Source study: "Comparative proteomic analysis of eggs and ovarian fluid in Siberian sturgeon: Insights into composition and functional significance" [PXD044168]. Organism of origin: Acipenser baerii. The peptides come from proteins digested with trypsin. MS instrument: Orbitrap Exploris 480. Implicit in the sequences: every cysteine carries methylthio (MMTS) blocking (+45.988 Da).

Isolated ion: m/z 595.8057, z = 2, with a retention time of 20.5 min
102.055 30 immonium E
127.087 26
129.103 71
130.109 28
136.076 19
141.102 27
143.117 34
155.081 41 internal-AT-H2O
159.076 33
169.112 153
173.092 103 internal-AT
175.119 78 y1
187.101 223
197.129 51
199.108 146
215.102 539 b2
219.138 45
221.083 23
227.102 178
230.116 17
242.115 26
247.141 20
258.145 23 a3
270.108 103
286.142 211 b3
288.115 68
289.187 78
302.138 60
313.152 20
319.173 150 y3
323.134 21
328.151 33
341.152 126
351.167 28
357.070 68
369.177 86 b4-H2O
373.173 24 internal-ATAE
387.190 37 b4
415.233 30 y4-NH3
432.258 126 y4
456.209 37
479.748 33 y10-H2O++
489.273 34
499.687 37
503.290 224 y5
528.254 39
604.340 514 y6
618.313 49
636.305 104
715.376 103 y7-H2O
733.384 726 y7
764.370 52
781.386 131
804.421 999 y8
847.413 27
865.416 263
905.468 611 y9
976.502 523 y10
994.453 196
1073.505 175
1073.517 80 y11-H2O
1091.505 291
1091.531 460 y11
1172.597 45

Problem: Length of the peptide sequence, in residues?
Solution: Residue count: 12.

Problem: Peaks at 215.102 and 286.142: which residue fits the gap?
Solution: Gap of 71.040 observed, consistent with residue mass 71.037 for alanine (A).

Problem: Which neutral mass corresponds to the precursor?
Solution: It is 1189.597 Da, since (m/z − 1.00728) × 2 gives that value.

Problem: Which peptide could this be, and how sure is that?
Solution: VDATAETALGSR
Estimated confidence: firm

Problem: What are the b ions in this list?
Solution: b2, b3 and b4.

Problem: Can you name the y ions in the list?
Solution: y1, y3, y4, y5, y6, y7, y8, y9, y10 and y11.

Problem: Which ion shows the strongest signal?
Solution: The peak at m/z 804.421 comes from y8, that is, the last 8 residues (AETALGSR), charge 1+.

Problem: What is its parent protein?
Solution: Protein disulfide-isomerase A4 (EOD39_5027, A0A444UFU9, Acipenser ruthenus), residues 114 to 125; number of other genes with the same peptide: 1.